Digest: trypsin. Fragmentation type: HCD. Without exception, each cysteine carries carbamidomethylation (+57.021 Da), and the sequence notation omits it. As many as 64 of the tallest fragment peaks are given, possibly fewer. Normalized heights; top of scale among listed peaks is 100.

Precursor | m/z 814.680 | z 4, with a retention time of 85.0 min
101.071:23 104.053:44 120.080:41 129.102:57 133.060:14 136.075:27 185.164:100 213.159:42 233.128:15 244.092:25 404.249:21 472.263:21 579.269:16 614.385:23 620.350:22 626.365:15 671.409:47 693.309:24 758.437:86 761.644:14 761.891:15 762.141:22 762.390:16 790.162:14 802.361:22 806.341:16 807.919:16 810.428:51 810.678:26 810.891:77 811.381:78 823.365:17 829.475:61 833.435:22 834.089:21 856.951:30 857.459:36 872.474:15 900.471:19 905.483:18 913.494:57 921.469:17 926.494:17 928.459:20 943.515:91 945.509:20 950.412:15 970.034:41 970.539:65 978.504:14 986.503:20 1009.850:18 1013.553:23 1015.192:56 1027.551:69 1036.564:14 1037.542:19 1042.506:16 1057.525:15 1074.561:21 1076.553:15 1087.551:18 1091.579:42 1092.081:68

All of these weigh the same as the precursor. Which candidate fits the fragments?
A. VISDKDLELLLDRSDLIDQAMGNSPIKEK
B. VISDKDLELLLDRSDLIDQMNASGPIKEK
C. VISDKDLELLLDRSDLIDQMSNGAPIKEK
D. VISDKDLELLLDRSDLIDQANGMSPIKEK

Answer: B
Matching b and y ions: 13 for A, 18 for B, 14 for C and 12 for D.

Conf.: secure
Peak identities: 404.25 -> y(3) +KEK; 614.39 -> y(5) +PI; 671.41 -> y(6) +G; 758.44 -> y(7) +S; 829.48 -> y(8) +A; 943.52 -> y(9) +N; 472.26 -> y(9)++; 1074.56 -> y(10) +M; 1015.19 -> y(27)+++; 761.64 -> y(27)++++; 213.16 -> b(2) +VI; 900.47 -> b(8); 1013.55 -> b(9) +L; 856.95 -> b(15)++; 913.49 -> b(16)++ +L; 970.03 -> b(17)++ +I; 1027.55 -> b(18)++ +D; 1091.58 -> b(19)++ +Q; 833.44 -> b(22)+++ +MNA; 129.10 -> y(1)-H2O; 926.49 -> y(9)-NH3; 1057.53 -> y(10)-NH3; 185.16 -> a(2); 872.47 -> a(8); 810.43 -> precursor-NH3++++; 244.09 -> internal-DQ; 101.07 -> imm(Q); 104.05 -> imm(M); 761.89 -> y(27)++++ isotope; 762.14 -> y(27)++++ 2nd isotope; 762.39 -> y(27)++++ 3rd isotope; 810.68 -> precursor-NH3++++ isotope; 857.46 -> b(15)++ isotope; 970.54 -> b(17)++ isotope; 1092.08 -> b(19)++ isotope